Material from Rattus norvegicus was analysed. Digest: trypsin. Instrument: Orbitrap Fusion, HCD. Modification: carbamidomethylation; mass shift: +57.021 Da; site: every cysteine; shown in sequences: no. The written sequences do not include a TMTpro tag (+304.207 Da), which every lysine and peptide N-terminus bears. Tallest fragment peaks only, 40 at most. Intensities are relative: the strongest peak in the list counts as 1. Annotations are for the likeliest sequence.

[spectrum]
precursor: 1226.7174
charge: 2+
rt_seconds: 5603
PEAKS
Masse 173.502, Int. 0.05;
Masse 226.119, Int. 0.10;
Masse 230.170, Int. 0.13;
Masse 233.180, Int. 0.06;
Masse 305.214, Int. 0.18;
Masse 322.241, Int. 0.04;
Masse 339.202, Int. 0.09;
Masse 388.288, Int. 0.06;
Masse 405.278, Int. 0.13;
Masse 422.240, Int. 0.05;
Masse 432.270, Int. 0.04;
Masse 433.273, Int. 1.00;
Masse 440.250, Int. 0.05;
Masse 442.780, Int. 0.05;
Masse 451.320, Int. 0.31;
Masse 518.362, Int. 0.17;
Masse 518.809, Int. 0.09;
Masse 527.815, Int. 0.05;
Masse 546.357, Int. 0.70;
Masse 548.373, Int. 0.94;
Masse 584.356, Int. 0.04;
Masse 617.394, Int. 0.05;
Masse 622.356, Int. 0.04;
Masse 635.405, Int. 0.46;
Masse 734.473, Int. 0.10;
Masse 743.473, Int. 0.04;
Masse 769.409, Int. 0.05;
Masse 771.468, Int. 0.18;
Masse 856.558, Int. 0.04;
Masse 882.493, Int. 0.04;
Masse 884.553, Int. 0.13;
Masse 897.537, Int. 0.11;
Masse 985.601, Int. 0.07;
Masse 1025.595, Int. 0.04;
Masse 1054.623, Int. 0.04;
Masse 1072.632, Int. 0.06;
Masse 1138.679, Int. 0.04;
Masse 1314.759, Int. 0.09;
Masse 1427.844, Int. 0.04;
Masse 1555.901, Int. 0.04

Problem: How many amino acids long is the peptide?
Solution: The peptide is 16 residues long.

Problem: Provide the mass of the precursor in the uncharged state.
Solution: With 1.00728 as the proton mass, (m/z − 1.00728) × 2 = 2451.420 Da.

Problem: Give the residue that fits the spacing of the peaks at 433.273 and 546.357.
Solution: The distance between the peaks is 113.084, which fits the residue mass of leucine or isoleucine (L/I), 113.084.

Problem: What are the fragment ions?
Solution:
451.32  y_1+
548.37  y_2+
635.41  y_3+
734.47  y_4+
897.54  y_5+
1025.60  y_6+
1138.68  y_7+
433.27  b_1+
546.36  b_2+
771.47  b_4+
884.55  b_5+
985.60  b_6+
1072.63  b_7+
1314.76  b_9+
1427.84  b_10+
1555.90  b_11+
617.39  y_3-H2O+
1054.62  b_7-H2O+
405.28  a_1+
518.36  a_2+
743.47  a_4+
856.56  a_5+
226.12  int. PQ
339.20  int. LPQ
440.25  int. PQLT
305.21  cleaved tag

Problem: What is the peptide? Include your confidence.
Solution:
1. QLPQLTSLELQYVSPK - 99%

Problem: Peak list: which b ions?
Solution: b1, b2, b4, b5, b6, b7, b9, b10 and b11.

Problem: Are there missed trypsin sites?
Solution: Zero missed sites.